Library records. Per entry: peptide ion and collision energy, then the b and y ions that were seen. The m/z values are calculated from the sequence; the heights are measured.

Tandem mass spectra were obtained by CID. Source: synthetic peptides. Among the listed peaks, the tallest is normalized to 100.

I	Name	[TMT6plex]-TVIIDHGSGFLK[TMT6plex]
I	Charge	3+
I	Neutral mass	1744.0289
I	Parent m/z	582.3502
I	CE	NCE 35
m/z | Rel. Int. (%) | label
331.218 | 4 | b1
376.276 | 64 | y1
430.286 | 8 | b2
454.774 | 77 | b6(2+)
483.285 | 73 | b7(2+)
487.785 | 52 | y7(2+)
489.360 | 79 | y2
526.801 | 62 | b8(2+)
543.370 | 21 | b3
545.298 | 18 | y8(2+)
555.311 | 58 | b9(2+)
601.840 | 5 | y9(2+)
628.845 | 42 | b10(2+)
636.428 | 30 | y3
656.454 | 21 | b4
658.382 | 4 | y10(2+)
685.388 | 34 | b11(2+)
693.450 | 69 | y4
707.916 | 15 | y11(2+)
771.481 | 100 | b5
780.482 | 48 | y5
837.503 | 77 | y6
908.540 | 11 | b6
974.562 | 1 | y7

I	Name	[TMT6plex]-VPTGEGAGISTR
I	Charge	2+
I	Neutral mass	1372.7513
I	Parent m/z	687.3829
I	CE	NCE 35
m/z | Rel. Int. (%) | label
302.674 | 2 | y6(2+)
329.239 | 31 | b1
523.267 | 3 | y11(2+)
527.339 | 1 | b3
533.304 | 2 | y5
604.341 | 1 | y6
661.363 | 13 | y7
713.403 | 6 | b5
770.425 | 1 | b6
841.462 | 2 | b7
847.427 | 4 | y9
898.483 | 4 | b8
948.474 | 2 | y10
1011.567 | 5 | b9
1045.527 | 100 | y11
1098.599 | 1 | b10
1199.647 | 2 | b11

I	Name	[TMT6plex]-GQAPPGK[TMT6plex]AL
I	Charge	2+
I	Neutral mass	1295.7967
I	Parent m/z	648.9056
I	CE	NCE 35
m/z | Rel. Int. (%) | label
287.192 | 8 | b1
357.739 | 2 | y5(2+)
406.266 | 9 | y6(2+)
415.250 | 38 | b2
441.784 | 2 | y7(2+)
486.287 | 63 | b3
547.840 | 37 | b7(2+)
560.397 | 6 | y3
583.340 | 60 | b4
617.418 | 35 | y4
680.393 | 4 | b5
714.471 | 16 | y5
737.414 | 1 | b6
811.524 | 100 | y6
882.561 | 19 | y7
1010.620 | 3 | y8